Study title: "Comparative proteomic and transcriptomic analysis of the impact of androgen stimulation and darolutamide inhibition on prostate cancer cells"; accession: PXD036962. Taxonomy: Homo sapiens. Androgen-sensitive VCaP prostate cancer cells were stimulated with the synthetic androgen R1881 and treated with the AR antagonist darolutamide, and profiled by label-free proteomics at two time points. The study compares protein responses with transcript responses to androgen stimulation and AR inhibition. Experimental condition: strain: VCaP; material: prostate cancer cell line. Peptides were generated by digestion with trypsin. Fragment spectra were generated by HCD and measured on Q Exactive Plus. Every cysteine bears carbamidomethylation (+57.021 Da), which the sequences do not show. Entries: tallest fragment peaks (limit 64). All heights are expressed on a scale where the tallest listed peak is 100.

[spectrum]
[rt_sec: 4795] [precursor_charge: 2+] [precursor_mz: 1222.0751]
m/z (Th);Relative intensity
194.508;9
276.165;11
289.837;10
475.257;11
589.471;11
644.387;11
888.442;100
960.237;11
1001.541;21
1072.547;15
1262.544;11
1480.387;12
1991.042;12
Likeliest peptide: VDGETM(ox)IIM(ox)DSFALPVEGTETR [60%]; or another sequence or form [40%]
Observed mass: 2442.136 Da
Fragment matches:
276.165  y2+ +TR
888.442  y8+
1001.541  y9+ +L
1072.547  y10+ +A
475.257  int TM(ox)II